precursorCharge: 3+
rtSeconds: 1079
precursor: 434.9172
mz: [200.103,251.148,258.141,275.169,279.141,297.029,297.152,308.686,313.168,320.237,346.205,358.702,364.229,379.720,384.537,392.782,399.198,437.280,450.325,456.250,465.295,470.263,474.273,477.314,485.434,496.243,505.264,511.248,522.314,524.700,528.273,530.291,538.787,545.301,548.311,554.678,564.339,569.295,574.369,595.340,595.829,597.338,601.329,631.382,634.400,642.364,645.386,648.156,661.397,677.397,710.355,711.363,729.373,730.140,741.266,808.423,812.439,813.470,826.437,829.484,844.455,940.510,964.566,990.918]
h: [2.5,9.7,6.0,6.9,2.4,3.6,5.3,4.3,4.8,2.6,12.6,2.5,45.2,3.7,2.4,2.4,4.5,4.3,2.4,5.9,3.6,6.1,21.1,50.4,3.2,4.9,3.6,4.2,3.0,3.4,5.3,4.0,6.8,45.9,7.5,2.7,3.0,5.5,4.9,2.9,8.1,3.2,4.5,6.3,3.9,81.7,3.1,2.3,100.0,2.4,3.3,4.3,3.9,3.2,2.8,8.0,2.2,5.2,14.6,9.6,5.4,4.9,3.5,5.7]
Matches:
1. ILHLPSPAQAQK	near certain, 99%
Calculated monoisotopic mass: 1301.7456 Da; Bond coverage: 10 of 11; Protein's organism: Periconia digitata
Ion assignments:
200.103: internal AQ
251.148: internal LH
258.141: y(2)-NH3
275.169: y(2)
297.152: internal PAQ
313.168: y(6)-NH3^2
346.205: y(3)
364.229: b(3)
399.198: internal AQAQ
456.250: y(4)-H2O
470.263: y(9)^2
477.314: b(4)
528.273: y(5)-NH3
538.787: y(10)^2
545.301: y(5)
574.369: b(5)
595.340: y(11)^2
661.397: b(6)
711.363: y(7)-H2O
729.373: y(7)
808.423: y(8)-H2O
826.437: y(8)
829.484: b(8)
940.510: b(9)-NH3

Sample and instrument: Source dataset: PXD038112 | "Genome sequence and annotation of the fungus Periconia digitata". Material from Periconia digitata was analysed. Conditions of this sample: strain: Y3 (CNCM I-4278); material: mycelium. The digest was prepared with trypsin. Instrument | timsTOF Pro.